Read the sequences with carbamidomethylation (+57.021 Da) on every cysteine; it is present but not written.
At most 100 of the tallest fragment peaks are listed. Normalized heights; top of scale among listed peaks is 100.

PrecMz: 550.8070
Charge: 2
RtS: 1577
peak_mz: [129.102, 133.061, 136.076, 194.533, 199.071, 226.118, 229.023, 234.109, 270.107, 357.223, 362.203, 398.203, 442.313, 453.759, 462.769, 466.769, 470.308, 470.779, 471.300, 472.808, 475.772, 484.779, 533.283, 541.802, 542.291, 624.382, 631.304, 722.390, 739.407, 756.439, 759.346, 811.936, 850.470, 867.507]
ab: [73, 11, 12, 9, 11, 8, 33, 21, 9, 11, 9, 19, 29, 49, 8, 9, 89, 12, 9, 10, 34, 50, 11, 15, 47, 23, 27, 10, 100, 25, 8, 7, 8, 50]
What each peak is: y1 (133.061); y2 (234.109); y3 (362.203); y6 (631.304); b3 (357.223); b4 (470.308); b6 (624.382); b7 (739.407); b8 (867.507); b9 2+ (484.779); b8-NH3 (850.470); b9-H2O 2+ (475.772); a4 (442.313); prec-H2O 2+ (541.802); prec-NH3 2+ (542.291); int. PGD (270.107); int. PGDK (398.203)
First choice: RSILPGDKTN
Estimated confidence: 0.99
Modifications: none
Theoretical neutral mass: 1099.5986 Da
Precursor error: +0.8 ppm
Backbone bonds with an ion: 6 of 9
Residues the ladder does not order: R1-I3, P5-G6

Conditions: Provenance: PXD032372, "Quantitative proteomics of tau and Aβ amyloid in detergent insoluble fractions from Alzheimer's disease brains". Source species: Homo sapiens. Digestion enzyme: Lys-N. These are HCD spectra acquired on Orbitrap Eclipse.